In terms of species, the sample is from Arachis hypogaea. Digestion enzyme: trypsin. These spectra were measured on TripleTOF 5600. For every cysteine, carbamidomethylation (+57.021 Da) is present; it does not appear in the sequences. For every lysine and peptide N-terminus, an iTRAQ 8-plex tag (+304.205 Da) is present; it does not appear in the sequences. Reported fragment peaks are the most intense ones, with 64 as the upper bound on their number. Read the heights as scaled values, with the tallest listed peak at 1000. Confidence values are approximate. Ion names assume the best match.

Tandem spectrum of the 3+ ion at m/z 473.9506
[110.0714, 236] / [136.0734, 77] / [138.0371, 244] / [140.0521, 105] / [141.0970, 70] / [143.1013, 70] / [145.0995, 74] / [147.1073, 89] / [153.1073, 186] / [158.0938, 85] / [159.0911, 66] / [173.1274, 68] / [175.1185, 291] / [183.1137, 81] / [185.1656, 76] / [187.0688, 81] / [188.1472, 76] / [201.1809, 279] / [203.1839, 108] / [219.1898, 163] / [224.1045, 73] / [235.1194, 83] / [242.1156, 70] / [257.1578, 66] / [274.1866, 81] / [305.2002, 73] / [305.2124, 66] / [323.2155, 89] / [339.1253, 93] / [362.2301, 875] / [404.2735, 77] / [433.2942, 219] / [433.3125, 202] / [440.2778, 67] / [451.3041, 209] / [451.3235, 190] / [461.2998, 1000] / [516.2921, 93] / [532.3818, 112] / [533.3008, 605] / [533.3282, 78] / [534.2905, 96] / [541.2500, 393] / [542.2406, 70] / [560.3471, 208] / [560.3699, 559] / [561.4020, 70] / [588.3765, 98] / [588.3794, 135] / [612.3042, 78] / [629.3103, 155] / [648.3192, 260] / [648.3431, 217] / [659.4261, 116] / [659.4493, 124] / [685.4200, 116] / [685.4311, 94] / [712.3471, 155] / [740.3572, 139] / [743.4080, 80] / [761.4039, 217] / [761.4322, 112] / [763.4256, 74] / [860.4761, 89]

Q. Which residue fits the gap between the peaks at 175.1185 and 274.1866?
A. Gap of 99.0681 observed, consistent with residue mass 99.0684 for valine (V).

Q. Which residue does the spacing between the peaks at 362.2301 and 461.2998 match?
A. The gap comes to 99.0697. The residue that fits is valine (V), residue mass 99.0684.

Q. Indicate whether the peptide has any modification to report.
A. No reportable modification.

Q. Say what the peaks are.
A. 175.1185 y1; 274.1866 y2; 533.3008 y5; 648.3192 y6; 761.4039 y7; 860.4761 y8; 362.2301 b1; 461.2998 b2; 560.3699 b3; 659.4493 b4; 158.0938 y1-NH3; 257.1578 y2-NH3; 743.4080 y7-H2O; 433.3125 a2; 532.3818 a3; 305.2124 tag ion

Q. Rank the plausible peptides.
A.
  GVVVIDGTTVR: 99%

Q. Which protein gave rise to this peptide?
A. EF-hand domain-containing protein (Ahy_A01g003983, A0A445EUE7), residues 350 to 360 (other genes whose proteins hold it: 1).

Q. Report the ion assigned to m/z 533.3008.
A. The signal at m/z 533.3008 is annotated y5: the last 5 residues (GTTVR), charge 1+.

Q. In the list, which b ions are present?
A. b1, b2, b3 and b4.

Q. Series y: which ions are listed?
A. y1, y2, y5, y6, y7 and y8.